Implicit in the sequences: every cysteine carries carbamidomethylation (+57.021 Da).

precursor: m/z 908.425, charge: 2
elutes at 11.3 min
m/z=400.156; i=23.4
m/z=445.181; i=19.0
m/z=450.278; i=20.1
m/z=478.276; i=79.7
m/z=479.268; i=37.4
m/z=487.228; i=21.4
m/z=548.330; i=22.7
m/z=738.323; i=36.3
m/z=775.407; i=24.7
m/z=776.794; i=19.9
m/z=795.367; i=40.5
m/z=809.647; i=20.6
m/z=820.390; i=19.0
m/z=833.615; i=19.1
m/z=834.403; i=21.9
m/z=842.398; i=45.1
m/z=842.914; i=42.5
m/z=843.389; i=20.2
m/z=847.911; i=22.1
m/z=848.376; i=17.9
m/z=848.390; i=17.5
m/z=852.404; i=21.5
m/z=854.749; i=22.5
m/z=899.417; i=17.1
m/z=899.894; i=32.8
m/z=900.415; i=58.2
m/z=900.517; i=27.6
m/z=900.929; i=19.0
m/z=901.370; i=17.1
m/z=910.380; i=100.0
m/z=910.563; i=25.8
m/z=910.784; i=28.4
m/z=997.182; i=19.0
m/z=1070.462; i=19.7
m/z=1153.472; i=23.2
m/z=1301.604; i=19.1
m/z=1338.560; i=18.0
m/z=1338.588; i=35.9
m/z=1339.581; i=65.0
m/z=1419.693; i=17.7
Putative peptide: NIIHPAQAQETDVEHN
Reliability: tentative, 60%
Precursor neutral mass: 1814.835 Da
Interpreted peaks:
m/z=400.156; i=23.4; id=none
m/z=445.181; i=19.0; id=none
m/z=450.278; i=20.1; id=none
m/z=478.276; i=79.7; id=b4
m/z=479.268; i=37.4; id=none
m/z=487.228; i=21.4; id=none
m/z=548.330; i=22.7; id=none
m/z=738.323; i=36.3; id=y13^2+
m/z=775.407; i=24.7; id=none
m/z=776.794; i=19.9; id=none
m/z=795.367; i=40.5; id=none
m/z=809.647; i=20.6; id=none
m/z=820.390; i=19.0; id=none
m/z=833.615; i=19.1; id=none
m/z=834.403; i=21.9; id=none
m/z=842.398; i=45.1; id=b15^2+
m/z=842.914; i=42.5; id=y15-NH3^2+
m/z=843.389; i=20.2; id=none
m/z=847.911; i=22.1; id=none
m/z=848.376; i=17.9; id=none
m/z=848.390; i=17.5; id=none
m/z=852.404; i=21.5; id=none
m/z=854.749; i=22.5; id=none
m/z=899.417; i=17.1; id=precursor-H2O^2+
m/z=899.894; i=32.8; id=none
m/z=900.415; i=58.2; id=none
m/z=900.517; i=27.6; id=none
m/z=900.929; i=19.0; id=none
m/z=901.370; i=17.1; id=none
m/z=910.380; i=100.0; id=none
m/z=910.563; i=25.8; id=none
m/z=910.784; i=28.4; id=none
m/z=997.182; i=19.0; id=none
m/z=1070.462; i=19.7; id=none
m/z=1153.472; i=23.2; id=y10-NH3
m/z=1301.604; i=19.1; id=b12-NH3
m/z=1338.560; i=18.0; id=none
m/z=1338.588; i=35.9; id=y12
m/z=1339.581; i=65.0; id=none
m/z=1419.693; i=17.7; id=none

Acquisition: Protease: trypsin. Which instrument? timsTOF Pro.